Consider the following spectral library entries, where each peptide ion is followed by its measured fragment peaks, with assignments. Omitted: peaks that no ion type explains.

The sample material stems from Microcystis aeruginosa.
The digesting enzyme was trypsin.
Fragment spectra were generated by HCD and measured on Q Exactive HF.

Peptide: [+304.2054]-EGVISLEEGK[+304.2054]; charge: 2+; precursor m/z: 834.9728
pk 305.209 4031 tag ion
pk 406.257 1090 a1
pk 434.252 10000 b1
pk 451.315 6282 y1
pk 491.274 4119 b2
pk 508.337 3095 y2
pk 562.347 4472 a3
pk 590.342 6269 b3
pk 637.381 1419 y3
pk 675.428 488 a4
pk 703.427 2999 b4
pk 766.420 1005 y4
pk 772.448 1455 b5-H2O
pk 790.458 1452 b5
pk 825.986 539 prec-H2O++
pk 879.518 555 y5
pk 885.533 887 b6-H2O
pk 903.550 527 b6
pk 966.536 1398 y6
pk 1032.588 1047 b7
pk 1079.618 1051 y7
pk 1161.632 620 b8
pk 1217.707 707 y9-H2O
pk 1218.680 716 y9-NH3
pk 1235.723 1518 y9
How sure: 0.90

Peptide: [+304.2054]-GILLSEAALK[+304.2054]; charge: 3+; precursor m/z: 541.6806
pk 102.055 3923 immonium E
pk 282.704 641 y2++
pk 288.118 862 internal SEA
pk 305.210 2168 tag ion
pk 362.232 3220 b1
pk 447.320 1886 a2
pk 451.316 10000 y1
pk 475.316 8828 b2
pk 560.402 645 a3
pk 564.399 4041 y2
pk 588.400 9800 b3
pk 635.436 1686 y3
pk 701.483 2854 b4
pk 706.474 809 y4
pk 770.505 2529 b5-H2O
pk 788.515 886 b5
pk 899.549 521 b6-H2O
pk 917.558 1521 b6
pk 988.594 762 b7
pk 1059.632 393 b8
How sure: 0.99

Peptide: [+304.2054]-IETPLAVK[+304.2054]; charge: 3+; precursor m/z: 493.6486
pk 102.055 1031 immonium E
pk 275.695 453 y2++
pk 282.181 1317 internal PLA
pk 305.208 3237 tag ion
pk 390.298 1113 a1
pk 418.293 6123 b1
pk 451.315 10000 y1
pk 519.340 589 a2
pk 547.335 4568 b2
pk 550.383 2817 y2
pk 620.392 564 a3
pk 621.419 2734 y3
pk 630.372 5127 b3-H2O
pk 648.383 5278 b3
pk 734.505 626 y4
pk 830.525 421 a5
pk 831.550 361 y5
pk 858.519 1292 b5
pk 929.555 476 b6
How sure: 0.99

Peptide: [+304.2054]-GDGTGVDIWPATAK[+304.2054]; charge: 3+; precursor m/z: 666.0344
pk 159.092 10000 immonium W
pk 252.134 413 internal PAT-H2O
pk 270.145 597 internal PAT
pk 305.209 1890 tag ion
pk 338.716 369 y4-H2O++
pk 362.231 698 b1
pk 387.247 607 y5-H2O++
pk 396.250 801 y5++
pk 451.315 5977 y1
pk 477.258 2102 b2
pk 522.354 1382 y2
pk 623.401 1855 y3
pk 635.323 535 b4
pk 692.348 1271 b5
pk 694.440 972 y4
pk 791.499 2747 y5
pk 906.443 6787 b7
pk 1019.529 1606 b8
How sure: 0.99

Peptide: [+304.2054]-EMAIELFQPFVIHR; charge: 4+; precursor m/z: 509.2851
pk 101.071 1613 immonium Q
pk 102.055 1600 immonium E
pk 104.053 3548 immonium M
pk 110.071 1116 immonium H
pk 157.133 1907 internal AI-CO
pk 158.092 232 y1-NH3
pk 175.119 4120 y1
pk 185.128 905 internal AI
pk 215.139 3932 internal IE-CO
pk 217.133 1437 internal PF-CO
pk 219.149 578 internal FV-CO
pk 225.123 553 internal IE-H2O
pk 233.164 1198 internal LF-CO
pk 243.133 3766 internal IE
pk 245.129 1555 internal PF
pk 247.143 220 internal FV
pk 251.150 284 internal IH
pk 261.160 341 internal LF
pk 276.133 1802 internal FQ
pk 295.150 1133 y2-NH3
pk 312.178 1994 y2
pk 314.171 290 internal AIE
pk 344.195 1505 internal PFV
pk 356.218 649 internal IEL
pk 372.193 511 internal ELF-H2O
pk 384.730 621 y6++
pk 389.218 304 internal LFQ
pk 390.203 336 internal ELF
pk 406.256 577 a1
pk 408.237 183 y3-NH3
pk 425.261 2528 y3
pk 434.252 10000 b1
pk 457.277 181 internal PFVI
pk 524.330 2242 y4
pk 537.295 1069 a2
pk 565.293 5803 b2
pk 594.341 166 internal PFVIH
pk 608.334 930 a3
pk 636.330 5564 b3
pk 671.397 1275 y5
pk 749.411 1057 b4
pk 751.424 687 y6-NH3
pk 768.451 9492 y6
pk 879.472 993 y7-NH3
pk 896.505 963 y7
pk 991.541 231 b6
pk 1043.576 937 y8
pk 1156.666 207 y9
How sure: 0.99

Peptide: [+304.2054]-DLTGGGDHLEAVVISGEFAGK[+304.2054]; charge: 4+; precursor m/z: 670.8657
pk 102.055 1575 immonium E
pk 110.071 1790 immonium H
pk 145.060 444 internal SG
pk 173.128 194 internal IS-CO
pk 183.113 175 internal IS-H2O
pk 187.070 746 internal GE
pk 191.117 513 internal FA-CO
pk 201.122 182 internal IS
pk 219.112 218 internal FA
pk 274.102 703 internal SGE
pk 305.209 1052 tag ion
pk 420.237 684 b1
pk 451.314 3062 y1
pk 508.336 4304 y2
pk 529.261 2483 b8++
pk 579.374 2096 y3
pk 585.803 910 b9++
pk 641.316 193 b10-H2O++
pk 650.323 4944 b10++
pk 676.836 469 b11-H2O++
pk 685.842 10000 b11++
pk 726.438 523 y4
pk 735.377 5078 b12++
pk 784.910 1667 b13++
pk 920.456 689 b7
How sure: 0.99